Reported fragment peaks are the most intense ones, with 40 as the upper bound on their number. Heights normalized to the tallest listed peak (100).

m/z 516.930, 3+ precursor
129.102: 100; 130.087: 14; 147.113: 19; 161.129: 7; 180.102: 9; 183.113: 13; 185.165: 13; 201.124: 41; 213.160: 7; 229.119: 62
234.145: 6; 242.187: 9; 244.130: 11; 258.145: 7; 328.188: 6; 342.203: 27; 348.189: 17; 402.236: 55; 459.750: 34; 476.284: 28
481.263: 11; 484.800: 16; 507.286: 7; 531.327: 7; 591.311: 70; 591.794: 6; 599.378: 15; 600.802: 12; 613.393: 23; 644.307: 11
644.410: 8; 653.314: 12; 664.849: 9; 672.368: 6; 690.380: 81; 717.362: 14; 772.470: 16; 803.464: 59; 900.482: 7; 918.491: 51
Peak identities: -
Proposed sequence: unassigned

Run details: The origin of the sample is Borreliella burgdorferi. Sample conditions: run type: fraction series; strain: B31-5A4; extract: total proteome, high pH reversed-phase fractionation; fraction: fraction 11.